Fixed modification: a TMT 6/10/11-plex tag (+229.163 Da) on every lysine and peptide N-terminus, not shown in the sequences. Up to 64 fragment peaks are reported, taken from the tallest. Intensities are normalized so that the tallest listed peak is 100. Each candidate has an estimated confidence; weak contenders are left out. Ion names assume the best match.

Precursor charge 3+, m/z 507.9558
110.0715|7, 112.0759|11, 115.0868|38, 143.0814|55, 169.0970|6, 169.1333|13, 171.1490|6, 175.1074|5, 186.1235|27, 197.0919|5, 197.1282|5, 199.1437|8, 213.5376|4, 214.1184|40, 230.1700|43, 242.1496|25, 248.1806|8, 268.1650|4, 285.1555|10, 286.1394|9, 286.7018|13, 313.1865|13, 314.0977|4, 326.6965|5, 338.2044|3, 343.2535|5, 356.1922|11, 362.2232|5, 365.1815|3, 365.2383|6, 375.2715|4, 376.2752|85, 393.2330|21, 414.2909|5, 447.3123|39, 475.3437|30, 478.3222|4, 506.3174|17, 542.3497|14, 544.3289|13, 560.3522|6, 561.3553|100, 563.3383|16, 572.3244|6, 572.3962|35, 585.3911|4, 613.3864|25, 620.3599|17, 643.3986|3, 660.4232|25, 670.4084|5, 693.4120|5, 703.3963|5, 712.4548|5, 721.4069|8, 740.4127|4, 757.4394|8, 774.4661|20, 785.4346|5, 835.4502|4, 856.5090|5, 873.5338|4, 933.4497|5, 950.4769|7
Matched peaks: 230.1700 is tag ion; 286.7018 is y3^2; 365.2383 is a1; 376.2752 is y1; 393.2330 is b1; 475.3437 is y2; 478.3222 is a2; 506.3174 is b2; 563.3383 is b3; 572.3962 is y3; 620.3599 is b4; 693.4120 is a5; 703.3963 is b5-H2O; 721.4069 is b5; 835.4502 is b6; 933.4497 is b7-NH3; 950.4769 is b7
Match: YLGGTNDPVK - 0.90; YLGGTDNPVK - 0.10
PTMs: only the fixed ones; Chemical formula: C63[13C]8H114N14[15N]2O20; Monoisotopic mass: 1520.8604 Da; Mass error: -9.8 ppm; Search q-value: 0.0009; Protein match: Carboxylic ester hydrolase (LOC100051065, A0A3Q2LAR7); Taxon: Equus caballus; Neutral mass: 1520.846 Da; Stretches of unproven order: none

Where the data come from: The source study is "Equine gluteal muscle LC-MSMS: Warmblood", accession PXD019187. Organism(s): Equus caballus. Sample details: strain: Warmblood; material: gluteus medius muscle; mixed groups: myofibrillar myopathy and control horses in one TMT10 set; extract: RIPA buffer protein extract, tryptic peptides. Cleaved with trypsin. The experiment used Q Exactive HF as its mass spectrometer.